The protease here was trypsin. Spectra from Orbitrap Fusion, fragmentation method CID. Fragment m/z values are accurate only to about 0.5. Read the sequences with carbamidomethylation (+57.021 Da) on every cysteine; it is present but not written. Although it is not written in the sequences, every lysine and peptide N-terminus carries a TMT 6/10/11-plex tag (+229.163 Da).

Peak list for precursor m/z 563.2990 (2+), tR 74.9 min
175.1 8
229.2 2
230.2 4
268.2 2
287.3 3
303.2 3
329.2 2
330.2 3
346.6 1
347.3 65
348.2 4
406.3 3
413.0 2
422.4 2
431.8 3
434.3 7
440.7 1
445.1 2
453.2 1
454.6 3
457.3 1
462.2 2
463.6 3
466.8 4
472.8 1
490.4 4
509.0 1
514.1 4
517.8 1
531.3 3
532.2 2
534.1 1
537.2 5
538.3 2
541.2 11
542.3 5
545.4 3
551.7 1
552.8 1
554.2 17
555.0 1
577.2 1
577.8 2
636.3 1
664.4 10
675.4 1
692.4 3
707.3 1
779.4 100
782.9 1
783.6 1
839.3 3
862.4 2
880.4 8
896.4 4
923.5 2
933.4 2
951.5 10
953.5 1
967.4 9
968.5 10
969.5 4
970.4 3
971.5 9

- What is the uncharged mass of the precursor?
  Subtract 1.00728 from the m/z and multiply the result by 2: 1124.583 Da.

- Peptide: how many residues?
  8 residues in total.

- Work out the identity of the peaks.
  b5 = 779.4 | y3 = 347.3 | precursor-H2O 2+ = 554.2 | b4 = 664.4 | b7 = 951.5 | y1 = 175.1 | b6 = 880.4 | b2 = 434.3 | a3 = 537.2 | y6 = 692.4 | y3-NH3 = 330.2 | b1 = 287.3 | a2 = 406.3 | y7 = 839.3 | a7 = 923.5

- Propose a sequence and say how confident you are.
  GFMVDTAR (confident)

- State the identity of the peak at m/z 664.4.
  The signal at m/z 664.4 is annotated b4: the first 4 residues (GFMV), charge 1+.